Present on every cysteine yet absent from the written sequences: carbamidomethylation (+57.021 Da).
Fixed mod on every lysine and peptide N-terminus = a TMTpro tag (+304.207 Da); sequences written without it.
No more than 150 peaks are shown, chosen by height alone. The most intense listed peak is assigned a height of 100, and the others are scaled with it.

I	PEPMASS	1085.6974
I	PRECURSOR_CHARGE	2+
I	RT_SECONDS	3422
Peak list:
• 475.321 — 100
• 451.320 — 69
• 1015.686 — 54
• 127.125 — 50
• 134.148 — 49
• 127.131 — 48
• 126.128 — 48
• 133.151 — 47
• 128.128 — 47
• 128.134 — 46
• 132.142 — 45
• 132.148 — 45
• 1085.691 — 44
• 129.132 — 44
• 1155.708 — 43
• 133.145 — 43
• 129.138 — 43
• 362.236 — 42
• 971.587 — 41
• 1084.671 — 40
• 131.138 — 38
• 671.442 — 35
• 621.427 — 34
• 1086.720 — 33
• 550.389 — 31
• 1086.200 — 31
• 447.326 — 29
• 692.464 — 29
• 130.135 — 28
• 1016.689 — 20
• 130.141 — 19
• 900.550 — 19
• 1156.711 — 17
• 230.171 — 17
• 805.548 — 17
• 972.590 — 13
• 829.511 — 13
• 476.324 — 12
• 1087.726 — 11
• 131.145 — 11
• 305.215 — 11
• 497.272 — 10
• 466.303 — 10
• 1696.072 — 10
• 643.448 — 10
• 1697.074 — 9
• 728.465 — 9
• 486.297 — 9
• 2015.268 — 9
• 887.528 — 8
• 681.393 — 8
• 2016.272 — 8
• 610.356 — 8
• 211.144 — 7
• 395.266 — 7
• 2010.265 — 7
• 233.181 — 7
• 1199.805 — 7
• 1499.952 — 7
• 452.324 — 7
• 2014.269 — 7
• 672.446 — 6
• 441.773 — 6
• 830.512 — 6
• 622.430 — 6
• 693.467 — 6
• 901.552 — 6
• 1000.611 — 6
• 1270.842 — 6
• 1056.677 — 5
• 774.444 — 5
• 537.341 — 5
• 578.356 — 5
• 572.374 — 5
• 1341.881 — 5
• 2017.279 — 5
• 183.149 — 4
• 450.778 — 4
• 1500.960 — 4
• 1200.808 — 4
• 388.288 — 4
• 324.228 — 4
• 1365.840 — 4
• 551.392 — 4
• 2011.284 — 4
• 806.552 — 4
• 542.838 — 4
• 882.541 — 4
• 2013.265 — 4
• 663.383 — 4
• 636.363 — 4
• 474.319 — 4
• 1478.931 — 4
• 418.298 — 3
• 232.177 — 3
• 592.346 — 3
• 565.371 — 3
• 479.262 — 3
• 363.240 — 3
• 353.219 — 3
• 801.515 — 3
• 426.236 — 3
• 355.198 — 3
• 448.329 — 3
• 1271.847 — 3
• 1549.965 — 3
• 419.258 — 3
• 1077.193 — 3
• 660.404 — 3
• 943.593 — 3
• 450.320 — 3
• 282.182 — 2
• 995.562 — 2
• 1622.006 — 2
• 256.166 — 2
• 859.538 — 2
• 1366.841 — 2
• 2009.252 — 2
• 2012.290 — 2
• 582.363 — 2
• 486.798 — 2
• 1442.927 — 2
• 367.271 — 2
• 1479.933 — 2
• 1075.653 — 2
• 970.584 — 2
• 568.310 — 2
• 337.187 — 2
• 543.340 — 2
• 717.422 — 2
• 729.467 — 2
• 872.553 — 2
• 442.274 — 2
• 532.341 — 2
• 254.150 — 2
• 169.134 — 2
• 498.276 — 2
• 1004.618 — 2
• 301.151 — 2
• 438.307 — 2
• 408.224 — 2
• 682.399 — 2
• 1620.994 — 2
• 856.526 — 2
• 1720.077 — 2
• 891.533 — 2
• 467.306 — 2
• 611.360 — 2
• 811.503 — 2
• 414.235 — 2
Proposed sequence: GLPVGTAAIAPIIAAVK (confidence 0.99)
Error: +2.6 ppm
Matched intensity: 84%
Bond coverage: 14 of 16
Protein match: Zinc phosphodiesterase ELAC protein 2 (ELAC2, Q9BQ52)
Residues: 263-279
Protein's organism: Homo sapiens
Precursor neutral mass: 2169.380 Da
Stretches of unproven order: I9-A10, P11-I12
Marked peaks: 126.13 tag reporter, 127.13 tag reporter, 127.13 tag reporter, 128.13 tag reporter, 128.13 tag reporter, 129.13 tag reporter, 129.14 tag reporter, 130.14 tag reporter, 130.14 tag reporter, 131.14 tag reporter, 131.15 tag reporter, 132.14 tag reporter, 132.15 tag reporter, 133.15 tag reporter, 133.15 tag reporter, 134.15 tag reporter, 183.15 internal-LP-CO, 211.14 internal-LP, 254.15 internal-PVG, 256.17 internal-AAI, 282.18 internal-IAP, 301.15 internal-GTAA, 305.22 intact tag, 324.23 internal-PII, 353.22 internal-AIAP, 355.20 internal-PVGT, 362.24 b1, 363.24 b1 isotope, 395.27 internal-IAPI, 426.24 internal-PVGTA, 447.33 a2, 448.33 a2 isotope, 451.32 y1, 452.32 y1 isotope, 466.30 internal-PIIAA, 467.31 internal-PIIAA isotope, 475.32 b2, 476.32 b2 isotope, 497.27 internal-PVGTAA, 498.28 internal-PVGTAA isotope, 550.39 y2, 551.39 y2 isotope, 565.37 internal-PIIAAV, 572.37 b3, 621.43 y3, 622.43 y3 isotope, 643.45 a4, 671.44 b4, 672.45 b4 isotope, 692.46 y4, 693.47 y4 isotope, 728.47 b5, 729.47 b5 isotope, 801.52 a6, 805.55 y5, 806.55 y5 isotope, 811.50 b6-H2O, 829.51 b6, 830.51 b6 isotope, 872.55 a7, 882.54 b7-H2O, 900.55 b7, 901.55 b7 isotope, 943.59 a8, 971.59 b8, 972.59 b8 isotope, 1015.69 y7, 1016.69 y7 isotope, 1085.69 prec^2, 1086.20 prec^2 isotope, 1155.71 b10, 1156.71 b10 isotope, 1199.81 y9, 1200.81 y9 isotope, 1270.84 y10, 1271.85 y10 isotope, 1341.88 y11, 1365.84 b12, 1366.84 b12 isotope, 1442.93 y12, 1478.93 b13, 1479.93 b13 isotope, 1499.95 y13, 1500.96 y13 isotope, 1549.97 b14, 1620.99 b15, 1622.01 b15 isotope, 1696.07 y15, 1697.07 y15 isotope, 1720.08 b16

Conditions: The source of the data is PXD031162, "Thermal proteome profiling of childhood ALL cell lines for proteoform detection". This one is from Homo sapiens. Sample conditions: material: cells; health: childhood B cell precursor acute lymphoblastic leukemia; extract: soluble protein after heat treatment; fraction: 56. Enzyme used for proteolysis: trypsin. Mass spectrometer Q Exactive HF, fragmentation HCD.